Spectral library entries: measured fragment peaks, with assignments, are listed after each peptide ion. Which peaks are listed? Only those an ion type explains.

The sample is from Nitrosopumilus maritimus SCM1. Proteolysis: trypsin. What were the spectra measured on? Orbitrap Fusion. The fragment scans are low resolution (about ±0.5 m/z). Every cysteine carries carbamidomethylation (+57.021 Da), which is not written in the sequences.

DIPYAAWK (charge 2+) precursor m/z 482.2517
	129.18:14 <y1-18>
	136.16:5 <imm Y>
	147.20:11 <y1>
	159.11:8 <imm W>
	201.14:100 <a2>
	229.18:7 <b2>
	316.21:2 <y2-17>
	333.26:17 <y2>
	368.26:51 <y6^2+>
	404.28:16 <y3>
	405.28:3 <y3 13C>
	475.36:23 <y4>
	476.30:8 <y4 13C>
	603.41:3 <a6>
	638.36:29 <y5>
	639.39:10 <y5 13C>
	735.44:52 <y6>
	736.42:24 <y6 13C>
Probability: 99%

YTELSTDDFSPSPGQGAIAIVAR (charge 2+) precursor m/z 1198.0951
	345.14:9 <y3>
	376.22:18 <b3-18>
	458.32:9 <y4>
	507.21:6 <b4>
	529.44:15 <y5>
	566.25:6 <a5>
	619.07:7 <y13^2+>
	642.41:7 <y6>
	898.58:5 <y9>
	907.40:5 <b8-18>
	1034.65:5 <y11-18>
	1052.70:18 <y11>
	1072.50:12 <b9>
	1141.38:7 <b10-18>
	1236.79:100 <y13>
	1237.76:44 <y13 13C>
	1323.82:52 <y14>
	1324.89:18 <y14 13C>
	1470.81:13 <y15>
	1586.03:5 <y16>
	1700.96:5 <y17>
	1888.83:10 <y19>
	1889.87:9 <y19 13C>
Probability: 99%

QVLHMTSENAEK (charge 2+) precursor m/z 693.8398
	129.07:18 <y1-18>
	147.15:29 <y1>
	200.16:34 <a2>
	210.16:17 <b2-18>
	228.13:33 <b2>
	258.15:17 <y2-18>
	276.19:16 <y2>
	323.22:13 <b3-18>
	341.28:15 <b3>
	347.29:13 <y3>
	460.30:8 <b4-18>
	461.29:43 <y4 or b4-17>
	478.34:12 <b4>
	523.77:33 <y9^2+>
	580.37:38 <y10^2+>
	590.35:7 <y5>
	592.38:12 <b5-17>
	609.40:7 <b5>
	677.35:23 <y6>
	684.94:100 <parent-18^2+>
	778.41:41 <y7>
	891.56:7 <y8-18>
	909.48:77 <y8>
	910.46:30 <y8 13C>
	1023.56:16 <b9-17>
	1028.50:7 <y9-18>
	1046.49:54 <y9>
	1047.46:25 <y9 13C>
	1094.53:14 <b10-17>
	1159.57:32 <y10>
	1160.60:21 <y10 13C>
	1223.59:13 <b11-17>
Probability: 99%